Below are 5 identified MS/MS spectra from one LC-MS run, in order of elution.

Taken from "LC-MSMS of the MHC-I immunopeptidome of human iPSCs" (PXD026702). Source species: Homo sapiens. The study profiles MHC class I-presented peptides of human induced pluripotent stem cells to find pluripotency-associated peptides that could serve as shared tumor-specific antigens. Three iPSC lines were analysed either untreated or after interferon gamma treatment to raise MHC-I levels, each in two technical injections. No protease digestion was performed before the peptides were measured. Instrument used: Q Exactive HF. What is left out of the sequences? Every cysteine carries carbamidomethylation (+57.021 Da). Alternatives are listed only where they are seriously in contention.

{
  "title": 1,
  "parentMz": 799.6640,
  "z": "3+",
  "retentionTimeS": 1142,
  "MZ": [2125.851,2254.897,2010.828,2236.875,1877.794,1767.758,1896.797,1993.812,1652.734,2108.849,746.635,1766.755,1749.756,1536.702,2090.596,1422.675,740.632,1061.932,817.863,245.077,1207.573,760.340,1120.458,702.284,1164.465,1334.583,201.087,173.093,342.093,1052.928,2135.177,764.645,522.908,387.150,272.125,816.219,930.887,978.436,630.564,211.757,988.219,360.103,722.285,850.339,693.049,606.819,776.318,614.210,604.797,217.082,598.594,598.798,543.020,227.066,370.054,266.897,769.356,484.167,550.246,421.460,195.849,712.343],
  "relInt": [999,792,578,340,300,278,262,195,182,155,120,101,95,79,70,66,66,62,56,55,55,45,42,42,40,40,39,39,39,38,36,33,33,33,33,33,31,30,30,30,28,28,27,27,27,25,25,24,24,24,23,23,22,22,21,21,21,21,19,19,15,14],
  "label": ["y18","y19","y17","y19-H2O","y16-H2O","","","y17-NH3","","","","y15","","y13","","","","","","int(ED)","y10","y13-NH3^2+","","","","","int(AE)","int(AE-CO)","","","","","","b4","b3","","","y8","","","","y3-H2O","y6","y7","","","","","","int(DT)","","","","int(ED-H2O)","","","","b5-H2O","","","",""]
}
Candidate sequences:
1. AAEDDEDDDVDTKKQKTDEDD, 0.90
Molecular formula: C93H145N25O49
Protein: Prothymosin alpha (PTMA, P06454)
Position in protein: 91-111
Neutral mass: 2395.970 Da

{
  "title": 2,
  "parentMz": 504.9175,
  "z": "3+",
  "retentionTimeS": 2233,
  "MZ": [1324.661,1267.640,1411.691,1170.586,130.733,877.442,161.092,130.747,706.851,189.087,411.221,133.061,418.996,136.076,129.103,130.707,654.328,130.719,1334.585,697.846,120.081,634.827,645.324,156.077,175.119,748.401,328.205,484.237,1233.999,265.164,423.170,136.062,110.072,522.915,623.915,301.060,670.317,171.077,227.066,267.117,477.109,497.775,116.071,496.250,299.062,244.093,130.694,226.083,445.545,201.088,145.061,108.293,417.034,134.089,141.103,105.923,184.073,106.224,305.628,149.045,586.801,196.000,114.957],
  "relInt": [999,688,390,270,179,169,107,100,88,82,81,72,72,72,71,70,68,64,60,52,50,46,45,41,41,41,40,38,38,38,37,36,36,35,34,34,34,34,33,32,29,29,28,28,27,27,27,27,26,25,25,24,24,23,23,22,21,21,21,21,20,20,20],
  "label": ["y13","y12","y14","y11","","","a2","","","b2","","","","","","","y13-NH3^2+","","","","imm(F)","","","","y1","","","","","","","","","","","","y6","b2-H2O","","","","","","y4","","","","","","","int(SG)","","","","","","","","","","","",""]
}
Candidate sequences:
1. TSGPGSRISSSSFSR, 0.99
Molecular formula: C61H101N21O24
Protein: Keratin, type II cytoskeletal 8 (KRT8, P05787)
Position in protein: 26-40
Neutral mass: 1511.731 Da

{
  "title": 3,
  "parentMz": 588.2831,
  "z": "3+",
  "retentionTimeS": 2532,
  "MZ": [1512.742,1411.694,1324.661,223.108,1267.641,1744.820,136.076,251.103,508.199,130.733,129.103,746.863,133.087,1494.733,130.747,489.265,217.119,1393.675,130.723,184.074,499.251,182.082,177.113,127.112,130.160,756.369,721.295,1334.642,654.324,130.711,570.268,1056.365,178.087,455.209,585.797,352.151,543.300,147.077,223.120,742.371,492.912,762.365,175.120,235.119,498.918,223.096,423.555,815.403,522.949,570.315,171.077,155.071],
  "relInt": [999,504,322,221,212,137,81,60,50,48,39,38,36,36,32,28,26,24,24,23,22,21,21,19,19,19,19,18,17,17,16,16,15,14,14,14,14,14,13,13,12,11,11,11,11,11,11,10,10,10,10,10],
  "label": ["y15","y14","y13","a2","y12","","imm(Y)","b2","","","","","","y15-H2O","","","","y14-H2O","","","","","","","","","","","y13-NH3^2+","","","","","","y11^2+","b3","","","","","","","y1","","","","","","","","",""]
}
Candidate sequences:
1. SYTSGPGSRISSSSFSR, 0.90
Molecular formula: C73H115N23O28
Protein: Keratin, type II cytoskeletal 8 (KRT8, P05787)
Position in protein: 24-40
Neutral mass: 1761.827 Da

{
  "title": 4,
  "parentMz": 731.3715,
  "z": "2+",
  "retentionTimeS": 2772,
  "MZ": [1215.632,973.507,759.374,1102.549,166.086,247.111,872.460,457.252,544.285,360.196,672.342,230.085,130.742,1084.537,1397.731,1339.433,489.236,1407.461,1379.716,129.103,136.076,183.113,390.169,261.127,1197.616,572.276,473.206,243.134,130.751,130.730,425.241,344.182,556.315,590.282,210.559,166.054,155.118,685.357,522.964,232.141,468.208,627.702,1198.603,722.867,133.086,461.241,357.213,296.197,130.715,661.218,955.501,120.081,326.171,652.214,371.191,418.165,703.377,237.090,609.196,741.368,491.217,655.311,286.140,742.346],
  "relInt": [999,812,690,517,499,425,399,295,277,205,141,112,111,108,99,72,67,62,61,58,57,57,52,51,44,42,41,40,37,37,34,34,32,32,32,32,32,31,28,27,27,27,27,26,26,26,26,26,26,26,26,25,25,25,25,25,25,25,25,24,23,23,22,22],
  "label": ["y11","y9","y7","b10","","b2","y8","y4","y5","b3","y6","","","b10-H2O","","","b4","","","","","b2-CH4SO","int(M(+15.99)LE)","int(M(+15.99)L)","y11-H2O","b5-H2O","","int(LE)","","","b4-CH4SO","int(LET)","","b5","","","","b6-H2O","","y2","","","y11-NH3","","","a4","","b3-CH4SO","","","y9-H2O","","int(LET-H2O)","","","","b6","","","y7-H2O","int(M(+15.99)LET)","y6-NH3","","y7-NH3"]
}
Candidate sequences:
1. VM(+15.99)LETLSQSPQGR, 0.99
Molecular formula: C60H104N18O22S
Protein: Poly(rC)-binding protein 1 (PCBP1, Q15365)
Position in protein: 165-177
Neutral mass: 1460.728 Da

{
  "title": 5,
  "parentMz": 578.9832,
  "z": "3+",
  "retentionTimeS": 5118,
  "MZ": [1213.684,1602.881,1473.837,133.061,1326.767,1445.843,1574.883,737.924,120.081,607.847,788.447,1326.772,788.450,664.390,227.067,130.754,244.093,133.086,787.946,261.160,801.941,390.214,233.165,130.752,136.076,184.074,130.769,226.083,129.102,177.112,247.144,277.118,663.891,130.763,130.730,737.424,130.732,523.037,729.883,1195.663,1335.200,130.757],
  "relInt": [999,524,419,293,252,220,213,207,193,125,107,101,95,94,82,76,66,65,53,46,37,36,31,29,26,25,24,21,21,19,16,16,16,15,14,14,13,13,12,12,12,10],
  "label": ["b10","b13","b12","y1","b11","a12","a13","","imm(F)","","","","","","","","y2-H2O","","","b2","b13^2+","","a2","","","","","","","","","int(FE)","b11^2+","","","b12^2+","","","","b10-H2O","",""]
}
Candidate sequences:
1. LFIPRRAPFDLFEN, 0.90
Molecular formula: C83H123N21O20
Protein: Heat shock protein HSP 90-beta (HSP90AB1, P08238)
Position in protein: 333-346
Neutral mass: 1733.928 Da